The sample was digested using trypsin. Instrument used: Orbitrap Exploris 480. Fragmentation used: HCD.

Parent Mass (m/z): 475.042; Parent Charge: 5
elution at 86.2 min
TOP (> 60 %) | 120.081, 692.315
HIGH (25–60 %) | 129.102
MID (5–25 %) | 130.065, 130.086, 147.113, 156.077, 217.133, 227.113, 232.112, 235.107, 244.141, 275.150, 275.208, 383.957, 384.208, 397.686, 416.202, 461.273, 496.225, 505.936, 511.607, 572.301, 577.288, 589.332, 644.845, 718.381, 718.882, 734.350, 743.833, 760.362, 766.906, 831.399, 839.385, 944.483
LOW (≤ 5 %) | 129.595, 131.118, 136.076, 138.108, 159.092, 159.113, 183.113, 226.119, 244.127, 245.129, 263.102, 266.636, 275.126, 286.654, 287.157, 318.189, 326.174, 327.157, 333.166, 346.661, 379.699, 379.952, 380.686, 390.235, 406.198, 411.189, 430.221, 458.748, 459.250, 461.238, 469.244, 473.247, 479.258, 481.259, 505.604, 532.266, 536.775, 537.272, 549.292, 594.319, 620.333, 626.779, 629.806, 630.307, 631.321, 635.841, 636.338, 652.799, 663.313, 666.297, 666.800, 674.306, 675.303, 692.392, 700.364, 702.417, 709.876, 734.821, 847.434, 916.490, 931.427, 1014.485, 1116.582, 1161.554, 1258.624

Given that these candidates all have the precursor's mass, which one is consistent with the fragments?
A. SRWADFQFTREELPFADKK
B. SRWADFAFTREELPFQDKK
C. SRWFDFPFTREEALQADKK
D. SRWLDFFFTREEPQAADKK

Select C (SRWFDFPFTREEALQADKK). Per candidate, the matched b and y ions number 7 for A, 7 for B, 19 for C and 7 for D.

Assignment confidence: 0.99
Fragment matches:
120.081  F immonium
129.102  y1-H2O
129.595  y2-NH3^2+
130.086  y1-NH3
138.108  y2^2+
147.113  y1
159.092  W immonium
217.133  FP-CO internal
227.113  b2-NH3
235.107  FD-CO internal
244.127  DK internal
244.141  b2
245.129  FP internal
263.102  FD internal
275.208  y2
286.654  y5-NH3^2+
346.661  b5^2+
390.235  y3
411.189  b6-H2O^2+
430.221  b3
461.273  y4
479.258  y12^3+
511.607  y13^3+
549.292  a4
572.301  y5-NH3
577.288  b4
589.332  y5
594.319  y10^2+
631.321  PFTRE internal
635.841  y11-H2O^2+
636.338  y11-NH3^2+
644.845  y11^2+
674.306  b5-H2O
692.315  b5
702.417  y6
718.381  y12^2+
718.882  y12^2+ iso1
760.362  PFTREE internal
766.906  y13^2+
839.385  b6